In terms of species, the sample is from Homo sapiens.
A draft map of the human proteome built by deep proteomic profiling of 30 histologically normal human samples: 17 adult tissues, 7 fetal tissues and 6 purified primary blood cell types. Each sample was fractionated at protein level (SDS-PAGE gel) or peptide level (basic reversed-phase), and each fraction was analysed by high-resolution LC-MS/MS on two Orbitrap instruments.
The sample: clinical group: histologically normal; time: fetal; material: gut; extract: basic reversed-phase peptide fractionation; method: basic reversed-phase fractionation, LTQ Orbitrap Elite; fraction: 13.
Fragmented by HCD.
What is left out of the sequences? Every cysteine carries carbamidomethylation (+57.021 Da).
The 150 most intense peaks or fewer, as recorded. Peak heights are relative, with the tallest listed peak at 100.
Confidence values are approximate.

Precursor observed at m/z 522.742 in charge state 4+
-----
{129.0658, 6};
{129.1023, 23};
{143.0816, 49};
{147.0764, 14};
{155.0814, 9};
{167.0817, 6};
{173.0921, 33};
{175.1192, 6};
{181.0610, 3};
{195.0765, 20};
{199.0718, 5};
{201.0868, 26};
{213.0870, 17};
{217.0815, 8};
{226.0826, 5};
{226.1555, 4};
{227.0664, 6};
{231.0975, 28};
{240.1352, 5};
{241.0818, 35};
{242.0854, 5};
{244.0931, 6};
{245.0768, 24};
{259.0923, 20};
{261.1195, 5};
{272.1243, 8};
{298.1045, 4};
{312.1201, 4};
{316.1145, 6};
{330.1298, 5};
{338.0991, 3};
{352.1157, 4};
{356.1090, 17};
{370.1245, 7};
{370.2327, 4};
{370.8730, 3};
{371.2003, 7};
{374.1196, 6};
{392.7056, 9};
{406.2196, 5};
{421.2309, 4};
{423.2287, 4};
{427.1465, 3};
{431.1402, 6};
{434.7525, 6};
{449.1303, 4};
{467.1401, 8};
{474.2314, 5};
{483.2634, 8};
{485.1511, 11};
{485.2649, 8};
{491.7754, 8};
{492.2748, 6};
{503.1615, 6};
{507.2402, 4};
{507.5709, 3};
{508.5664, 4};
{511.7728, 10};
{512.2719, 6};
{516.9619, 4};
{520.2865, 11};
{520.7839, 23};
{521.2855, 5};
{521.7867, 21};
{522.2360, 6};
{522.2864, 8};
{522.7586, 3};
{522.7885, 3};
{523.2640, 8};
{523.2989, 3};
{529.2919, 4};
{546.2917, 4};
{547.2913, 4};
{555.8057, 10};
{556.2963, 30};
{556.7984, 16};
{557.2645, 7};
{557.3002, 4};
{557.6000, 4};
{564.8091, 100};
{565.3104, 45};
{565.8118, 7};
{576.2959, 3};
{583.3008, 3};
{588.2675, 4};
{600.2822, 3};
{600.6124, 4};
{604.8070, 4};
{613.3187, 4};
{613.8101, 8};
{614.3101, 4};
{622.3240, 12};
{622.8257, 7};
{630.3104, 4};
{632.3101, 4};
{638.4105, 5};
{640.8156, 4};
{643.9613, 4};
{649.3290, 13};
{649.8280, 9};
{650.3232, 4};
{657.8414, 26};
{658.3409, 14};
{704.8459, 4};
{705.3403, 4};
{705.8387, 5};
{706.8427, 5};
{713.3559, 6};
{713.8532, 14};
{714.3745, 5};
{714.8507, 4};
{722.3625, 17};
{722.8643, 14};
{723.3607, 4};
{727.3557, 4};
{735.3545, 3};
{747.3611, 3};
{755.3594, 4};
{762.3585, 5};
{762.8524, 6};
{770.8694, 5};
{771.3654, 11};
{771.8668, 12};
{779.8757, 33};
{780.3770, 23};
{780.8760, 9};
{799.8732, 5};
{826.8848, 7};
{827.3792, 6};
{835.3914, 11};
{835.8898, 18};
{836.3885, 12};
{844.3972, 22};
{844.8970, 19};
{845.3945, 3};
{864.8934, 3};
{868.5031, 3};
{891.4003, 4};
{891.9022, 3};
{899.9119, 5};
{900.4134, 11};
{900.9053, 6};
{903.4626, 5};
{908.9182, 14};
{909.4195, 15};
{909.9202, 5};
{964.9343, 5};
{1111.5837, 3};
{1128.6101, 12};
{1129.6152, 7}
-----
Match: AAEEEDEADPKRQKTENGA, 0.99
Modifications: none
Calculated mass: 2086.9403 Da
Explained intensity: 67%
Cleavages seen: 12 of 18
From protein: Parathymosin (PTMS, P20962)
Protein positions: 82-100
Organism: Homo sapiens
Residues the ladder does not order: P10-K11, Q13-E16, G18-A19
What each peak is:
ion	m/z
y2-H2O	129.0658
b2	143.0816
y2	147.0764
internal AE-CO	173.0921
internal AE	201.0868
internal DP	213.0870
internal ED-CO	217.0815
internal PK	226.1555
internal ED-H2O	227.0664
internal TE	231.0975
internal EE-H2O	241.0818
internal EE-H2O isotope	242.0854
y3-NH3	244.0931
internal ED	245.0768
internal EE	259.0923
y3	261.1195
b3	272.1243
internal DEA-H2O	298.1045
internal AEE-H2O	312.1201
internal DEA	316.1145
internal AEE	330.1298
internal EED-H2O	356.1090
internal EED	374.1196
internal DEAD	431.1402
internal EEED	503.1615
y10-H2O 2+	555.8057
y10-NH3 2+	556.2963
y10-NH3 2+ isotope	556.7984
y10-NH3 2+ 2nd isotope	557.3002
y10 2+	564.8091
y10 2+ isotope	565.3104
y10 2+ 2nd isotope	565.8118
y11-H2O 2+	613.3187
y11-NH3 2+	613.8101
y11-NH3 2+ isotope	614.3101
y11 2+	622.3240
y11 2+ isotope	622.8257
internal PKRQK	638.4105
y12-NH3 2+	649.3290
y12-NH3 2+ isotope	649.8280
y12 2+	657.8414
y12 2+ isotope	658.3409
y13-H2O 2+	713.3559
y13-NH3 2+	713.8532
y13 2+	722.3625
y13 2+ isotope	722.8643
y13 2+ 2nd isotope	723.3607
y7	747.3611
y14-H2O 2+	770.8694
y14-NH3 2+	771.3654
y14-NH3 2+ isotope	771.8668
y14 2+	779.8757
y14 2+ isotope	780.3770
y14 2+ 2nd isotope	780.8760
y15-H2O 2+	835.3914
y15-NH3 2+	835.8898
y15-NH3 2+ isotope	836.3885
y15 2+	844.3972
y15 2+ isotope	844.8970
y15 2+ 2nd isotope	845.3945
y16-H2O 2+	899.9119
y16-NH3 2+	900.4134
y8	903.4626
y16 2+	908.9182
y16 2+ isotope	909.4195
y16 2+ 2nd isotope	909.9202
y17-NH3 2+	964.9343
y10-NH3	1111.5837
y10	1128.6101
y10 isotope	1129.6152